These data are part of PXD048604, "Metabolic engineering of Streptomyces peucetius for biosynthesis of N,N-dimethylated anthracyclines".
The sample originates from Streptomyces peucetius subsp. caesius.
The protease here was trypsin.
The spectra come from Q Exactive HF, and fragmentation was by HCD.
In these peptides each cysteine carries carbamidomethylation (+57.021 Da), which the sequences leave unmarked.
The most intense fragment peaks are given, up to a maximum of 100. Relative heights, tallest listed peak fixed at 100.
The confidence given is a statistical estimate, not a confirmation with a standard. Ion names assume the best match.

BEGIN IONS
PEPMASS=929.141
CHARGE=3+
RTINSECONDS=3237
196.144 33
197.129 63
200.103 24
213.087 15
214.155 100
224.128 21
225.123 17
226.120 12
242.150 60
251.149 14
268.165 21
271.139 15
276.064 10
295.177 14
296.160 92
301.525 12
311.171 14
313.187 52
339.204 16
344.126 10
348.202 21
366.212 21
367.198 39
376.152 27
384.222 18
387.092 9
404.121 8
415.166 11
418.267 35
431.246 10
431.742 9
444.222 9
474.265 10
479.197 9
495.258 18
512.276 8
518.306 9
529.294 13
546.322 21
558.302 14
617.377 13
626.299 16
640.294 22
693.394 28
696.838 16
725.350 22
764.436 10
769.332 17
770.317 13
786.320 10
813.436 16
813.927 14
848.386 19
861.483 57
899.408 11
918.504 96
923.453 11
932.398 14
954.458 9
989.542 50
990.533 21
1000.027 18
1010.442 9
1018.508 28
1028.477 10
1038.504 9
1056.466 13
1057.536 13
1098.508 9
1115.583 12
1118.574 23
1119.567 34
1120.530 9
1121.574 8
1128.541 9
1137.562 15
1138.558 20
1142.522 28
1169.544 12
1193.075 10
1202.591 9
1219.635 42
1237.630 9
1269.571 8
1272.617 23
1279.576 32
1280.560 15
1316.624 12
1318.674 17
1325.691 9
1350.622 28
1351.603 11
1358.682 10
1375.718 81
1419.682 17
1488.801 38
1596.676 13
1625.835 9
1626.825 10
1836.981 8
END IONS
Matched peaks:
| m/z | ion |
|---|---|
| 418.27 | y4 |
| 546.32 | y5 +Q |
| 693.39 | y6 +F |
| 764.44 | y7 +A |
| 861.48 | y8 +P |
| 431.25 | y8++ |
| 918.50 | y9 +G |
| 989.54 | y10 +A |
| 1118.57 | y11 +E |
| 1219.64 | y12 +T |
| 1375.72 | y14 +GV |
| 1488.80 | y15 +L |
| 1625.84 | y16 +H |
| 813.44 | y16++ |
| 1000.03 | y19++ +YPL |
| 1057.54 | y20++ +D |
| 1137.56 | y21++ +C |
| 1272.62 | y24++ +AAQ |
| 242.15 | b2 +QL |
| 313.19 | b3 +A |
| 384.22 | b4 +A |
| 512.28 | b5 +Q |
| 1120.53 | b21++ |
| 529.29 | y5-NH3 |
| 1202.59 | y12-NH3 |
| 1358.68 | y14-NH3 |
| 1128.54 | y21-H2O++ |
| 1193.08 | y22-NH3++ |
| 225.12 | b2-NH3 |
| 295.18 | b3-H2O |
| 296.16 | b3-NH3 |
| 366.21 | b4-H2O |
| 367.20 | b4-NH3 |
| 495.26 | b5-NH3 |
| 769.33 | b7-H2O |
| 770.32 | b7-NH3 |
| 932.40 | b8-H2O |
| 1142.52 | b10-H2O |
| 1279.58 | b11-H2O |
| 1280.56 | b11-NH3 |
| 640.29 | b11-H2O++ |
| 696.84 | b12-H2O++ |
| 725.35 | b13-H2O++ |
| 954.46 | b18-NH3++ |
| 1038.50 | b20-NH3++ |
| 214.16 | a2 |
| 923.45 | p-NH3+++ |
| 200.10 | int AQ |
| 226.12 | int AGP |
| 251.15 | int LH |
| 271.14 | int AAQ |
| 276.06 | int CD |
| 348.20 | int PLH |
| 376.15 | int DYP |
| 404.12 | int QCD |
| 444.22 | int PAFQ |
| 518.31 | int PLHLG |
| 617.38 | int PLHLGV |
| 1626.83 | y16 isotope |
Putative peptide: QLAAQCDYPLHLGVTEAGPAFQGTIK
Estimated confidence: 0.99
Elemental formula: C124H193N33O38S
Monoisotopic mass: 2784.3905 Da
Bond coverage: 18 of 25
Measured neutral mass: 2784.401 Da
Residues whose order the peaks leave open: Q1-L2, Y8-L10, G13-V14, G23-K26